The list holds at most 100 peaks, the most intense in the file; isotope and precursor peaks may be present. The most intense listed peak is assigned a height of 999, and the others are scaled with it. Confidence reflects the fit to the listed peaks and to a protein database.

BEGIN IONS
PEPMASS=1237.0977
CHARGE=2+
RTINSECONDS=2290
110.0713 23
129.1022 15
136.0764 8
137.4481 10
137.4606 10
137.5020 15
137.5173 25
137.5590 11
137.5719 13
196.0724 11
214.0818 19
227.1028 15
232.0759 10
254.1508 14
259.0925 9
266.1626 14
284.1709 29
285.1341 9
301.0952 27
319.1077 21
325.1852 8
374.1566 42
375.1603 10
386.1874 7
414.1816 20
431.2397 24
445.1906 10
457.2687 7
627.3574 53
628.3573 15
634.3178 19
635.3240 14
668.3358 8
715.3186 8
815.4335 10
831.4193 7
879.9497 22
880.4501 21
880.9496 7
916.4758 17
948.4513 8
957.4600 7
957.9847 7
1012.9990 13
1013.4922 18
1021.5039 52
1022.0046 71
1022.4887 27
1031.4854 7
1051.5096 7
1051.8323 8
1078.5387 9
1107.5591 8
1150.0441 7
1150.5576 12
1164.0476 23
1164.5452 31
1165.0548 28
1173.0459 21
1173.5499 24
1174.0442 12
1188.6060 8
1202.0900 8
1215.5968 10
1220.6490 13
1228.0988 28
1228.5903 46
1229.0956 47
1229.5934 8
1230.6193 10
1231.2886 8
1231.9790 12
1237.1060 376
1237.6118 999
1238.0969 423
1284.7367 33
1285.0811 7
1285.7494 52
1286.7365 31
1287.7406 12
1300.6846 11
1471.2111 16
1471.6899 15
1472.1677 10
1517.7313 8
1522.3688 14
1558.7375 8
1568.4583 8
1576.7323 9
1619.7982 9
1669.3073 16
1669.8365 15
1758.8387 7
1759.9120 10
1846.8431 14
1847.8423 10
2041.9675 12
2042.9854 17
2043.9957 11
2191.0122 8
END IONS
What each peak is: 284.1709 y2 +HK, 431.2397 y3 +F, 627.3574 y5 +PV, 815.4335 y7 +GM, 916.4758 y8 +T, 1031.4854 y9 +D, 1300.6846 y11 +LR, 879.9497 y15²⁺, 2041.9675 y18 +PAD, 1021.5039 y18²⁺, 232.0759 b2 +GC[Propionamide], 319.1077 b3 +S, 715.3186 b7, 1846.8431 b17, 2042.9854 b19 +PV, 1164.0476 b21²⁺ +FH, 129.1022 y1-H2O, 266.1626 y2-H2O, 1012.9990 y18-NH3²⁺, 301.0952 b3-H2O, 414.1816 b4-H2O, 1228.0988 precursor-H2O²⁺, 1228.5903 precursor-NH3²⁺, 1237.1060 precursor²⁺, 110.0713 immonium H, 628.3573 y5+i, 880.4501 y15²⁺+i, 880.9496 y15²⁺+2i, 1013.4922 y18-NH3²⁺+i, 1022.0046 y18²⁺+i, 1164.5452 b21²⁺+i, 1165.0548 b21²⁺+2i, 1229.0956 precursor-NH3²⁺+i, 1229.5934 precursor-NH3²⁺+2i, 1237.6118 precursor²⁺+i, 1847.8423 b17+i, 2043.9957 b19+i
Candidate peptides: {"GC[Propionamide]SIPADLESELRDTGMPVFHK": "favoured, 75%"}

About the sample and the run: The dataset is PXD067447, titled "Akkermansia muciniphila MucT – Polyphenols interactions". This sample is of Akkermansia muciniphila ATCC BAA-835 origin. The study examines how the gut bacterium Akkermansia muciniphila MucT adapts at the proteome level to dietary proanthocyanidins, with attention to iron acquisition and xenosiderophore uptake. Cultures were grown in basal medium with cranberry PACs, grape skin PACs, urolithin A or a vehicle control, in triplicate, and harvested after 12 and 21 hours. Recorded for this sample: strain: MucT (ATCC BAA-835); material: cells; medium: basal medium; treatment: vehicle control; time: 12 h. The protease used was trypsin. Which instrument and fragmentation? Orbitrap Exploris 480 and HCD.